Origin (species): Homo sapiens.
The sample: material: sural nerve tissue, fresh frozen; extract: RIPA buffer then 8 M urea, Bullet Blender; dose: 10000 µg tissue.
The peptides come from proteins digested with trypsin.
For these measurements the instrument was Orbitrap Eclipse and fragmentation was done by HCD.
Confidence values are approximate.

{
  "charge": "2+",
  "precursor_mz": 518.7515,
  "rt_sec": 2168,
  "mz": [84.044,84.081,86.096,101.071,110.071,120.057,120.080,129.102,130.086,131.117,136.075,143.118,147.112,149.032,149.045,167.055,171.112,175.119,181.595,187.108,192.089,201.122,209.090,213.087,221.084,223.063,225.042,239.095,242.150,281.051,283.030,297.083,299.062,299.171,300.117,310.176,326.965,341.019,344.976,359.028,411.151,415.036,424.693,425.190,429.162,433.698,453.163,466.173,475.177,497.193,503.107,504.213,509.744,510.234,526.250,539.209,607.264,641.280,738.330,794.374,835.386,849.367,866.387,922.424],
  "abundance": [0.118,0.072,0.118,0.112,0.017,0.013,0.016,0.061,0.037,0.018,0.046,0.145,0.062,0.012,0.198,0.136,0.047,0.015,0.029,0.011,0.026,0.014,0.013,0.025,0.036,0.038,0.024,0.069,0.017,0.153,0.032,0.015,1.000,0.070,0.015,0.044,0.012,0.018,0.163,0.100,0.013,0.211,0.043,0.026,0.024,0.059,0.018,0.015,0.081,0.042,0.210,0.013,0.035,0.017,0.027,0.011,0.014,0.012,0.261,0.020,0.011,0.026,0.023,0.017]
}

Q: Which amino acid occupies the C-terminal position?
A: K (lysine).

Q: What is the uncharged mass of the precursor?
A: In daltons, 1035.488, from (m/z − 1.00728) × 2.

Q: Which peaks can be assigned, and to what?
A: y(1)+ (147.112); y(2)+ (310.176); y(4)+ (526.250); y(5)+ (641.280); y(6)+ (738.330); y(7)+ (866.387); y(7)++ (433.698); b(2)+ (171.112); b(3)+ (299.171); y(1)-H2O+ (129.102); y(1)-NH3+ (130.086); y(7)-NH3+ (849.367); y(7)-H2O++ (424.693); a(2)+ (143.118); p-H2O++ (509.744); p-NH3++ (510.234); internal-PDS (300.117); internal-PDSE (429.162); E-H2O immonium (84.044); K-NH3 immonium (84.081); L/I immonium (86.096); Q immonium (101.071); Y immonium (136.075)

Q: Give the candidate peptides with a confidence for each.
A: GLQPDSEYK - 99%

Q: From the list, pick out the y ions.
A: y1, y2, y4, y5, y6 and y7.

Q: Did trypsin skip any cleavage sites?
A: Missed sites: 0.